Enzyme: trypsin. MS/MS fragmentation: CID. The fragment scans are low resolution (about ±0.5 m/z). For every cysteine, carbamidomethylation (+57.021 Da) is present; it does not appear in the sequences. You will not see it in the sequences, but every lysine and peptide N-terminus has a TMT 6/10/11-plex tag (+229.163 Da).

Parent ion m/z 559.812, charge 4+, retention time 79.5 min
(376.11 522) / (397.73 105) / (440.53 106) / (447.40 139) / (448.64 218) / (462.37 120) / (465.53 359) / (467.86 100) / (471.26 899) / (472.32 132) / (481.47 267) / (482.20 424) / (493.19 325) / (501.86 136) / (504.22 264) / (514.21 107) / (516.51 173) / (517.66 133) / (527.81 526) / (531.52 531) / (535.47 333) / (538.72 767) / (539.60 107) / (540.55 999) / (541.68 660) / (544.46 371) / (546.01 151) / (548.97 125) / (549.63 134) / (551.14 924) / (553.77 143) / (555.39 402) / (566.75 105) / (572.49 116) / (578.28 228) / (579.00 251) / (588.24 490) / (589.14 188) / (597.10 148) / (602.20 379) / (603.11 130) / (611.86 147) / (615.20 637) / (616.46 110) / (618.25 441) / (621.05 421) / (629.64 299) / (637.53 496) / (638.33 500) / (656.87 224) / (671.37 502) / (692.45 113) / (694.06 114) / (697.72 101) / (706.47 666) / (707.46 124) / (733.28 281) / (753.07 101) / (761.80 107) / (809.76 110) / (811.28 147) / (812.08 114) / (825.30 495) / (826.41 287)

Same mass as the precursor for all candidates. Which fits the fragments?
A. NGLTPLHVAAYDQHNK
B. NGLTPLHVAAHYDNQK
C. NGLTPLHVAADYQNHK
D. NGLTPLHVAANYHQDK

The answer is NGLTPLHVAAHYDNQK, option B. Matched b and y ion counts: 16 for A, 26 for B, 16 for C and 18 for D.

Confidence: 0.99
Interpreted peaks: y(1)+ = 376.11; y(2)+ = 504.22; b(3)+ = 514.21; b(8)++ = 531.52; prec-H2O++++ = 555.39; b(9)++ = 566.75; y(8)++ = 588.24; b(10)++ = 602.20; b(4)+ = 615.20; y(3)+ = 618.25; y(10)++ = 706.47; y(4)+ = 733.28; b(13)++ = 809.76; y(12)++ = 811.28; b(6)+ = 825.30; b(6)+ M+1 = 826.41